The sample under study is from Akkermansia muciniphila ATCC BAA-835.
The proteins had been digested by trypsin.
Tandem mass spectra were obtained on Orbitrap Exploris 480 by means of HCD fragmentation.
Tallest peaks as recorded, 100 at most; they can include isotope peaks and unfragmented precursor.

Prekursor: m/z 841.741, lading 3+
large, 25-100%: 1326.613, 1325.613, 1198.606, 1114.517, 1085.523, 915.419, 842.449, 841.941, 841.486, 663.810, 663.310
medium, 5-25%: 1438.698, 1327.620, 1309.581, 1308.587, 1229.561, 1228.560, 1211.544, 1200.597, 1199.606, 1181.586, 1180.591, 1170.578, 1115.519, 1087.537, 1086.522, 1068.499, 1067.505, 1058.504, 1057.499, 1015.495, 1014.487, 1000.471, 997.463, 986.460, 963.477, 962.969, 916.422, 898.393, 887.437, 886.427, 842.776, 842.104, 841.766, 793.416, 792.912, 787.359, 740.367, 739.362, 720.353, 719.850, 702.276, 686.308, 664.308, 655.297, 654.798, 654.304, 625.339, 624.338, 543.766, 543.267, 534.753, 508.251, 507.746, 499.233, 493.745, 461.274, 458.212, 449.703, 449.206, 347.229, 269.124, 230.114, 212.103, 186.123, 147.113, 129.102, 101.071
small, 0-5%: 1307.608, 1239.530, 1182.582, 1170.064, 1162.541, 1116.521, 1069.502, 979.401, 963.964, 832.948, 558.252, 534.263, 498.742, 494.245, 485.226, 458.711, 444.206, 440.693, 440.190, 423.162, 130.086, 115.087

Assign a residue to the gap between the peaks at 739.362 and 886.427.
Here the gap is 147.065, a match for phenylalanine (F) with its residue mass of 147.068.

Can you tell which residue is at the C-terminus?
Lysine [K].

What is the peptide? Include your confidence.
GKEENQTQVALPNGGNFDYNSIK, probability 0.99

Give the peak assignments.
y12 1325.613
y12²⁺ 663.310
y12²⁺ iso1 663.810
y12 iso1 1326.613
b10 1085.523
b11 1198.606
y10 1114.517
b8 915.419
y11 1228.560
b10 iso1 1086.522
b11 iso1 1199.606
y1-H2O 129.102
y12-NH3²⁺ 654.798
y12²⁺ iso2 664.308
y12-NH3 1308.587
internal-PN 212.103
y5 624.338
y10 iso1 1115.519
y6 739.362
y12 iso2 1327.620
b9 1014.487
y7 886.427
y11 iso1 1229.561
y9 1057.499
y12-NH3²⁺ iso1 655.297
b9²⁺ 507.746
y13²⁺ 719.850
b2 186.123
y12-NH3 iso1 1309.581
b8²⁺ 458.212
b10-NH3 1068.499
y13²⁺ iso1 720.353
y1 147.113
b11-NH3 1181.586
b8-H2O²⁺ 449.206
y8 1000.471
y12-H2O²⁺ 654.304
b8 iso1 916.422
b10²⁺ 543.267
internal-QT 230.114
b9-NH3²⁺ 499.233
b10-NH3²⁺ 534.753
b8-H2O²⁺ iso1 449.703
b6 686.308
b9²⁺ iso1 508.251
y4 461.274
b7 787.359
b9 iso1 1015.495
b11-H2O 1180.591
y11-NH3 1211.544
y6 iso1 740.367
imm Q 101.071
y9 iso1 1058.504
b9-NH3 997.463
y7 iso1 887.437
y3 347.229
y5 iso1 625.339
internal-PNG 269.124
b8-NH3 898.393
b10²⁺ iso1 543.766
b10-H2O 1067.505
y13 1438.698
b9-H2O²⁺ 498.742
b10-H2O²⁺ 534.263
y10 iso2 1116.521
y1-NH3 130.086
b4 444.206
y12-H2O 1307.608
b11-NH3 iso1 1182.582
b10-NH3 iso1 1069.502
b5 558.252
internal-PNGGN 440.190
b8²⁺ iso1 458.711

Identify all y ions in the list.
y1, y3, y4, y5, y6, y7, y8, y9, y10, y11, y12 and y13.

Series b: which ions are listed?
b2, b4, b5, b6, b7, b8, b9, b10 and b11.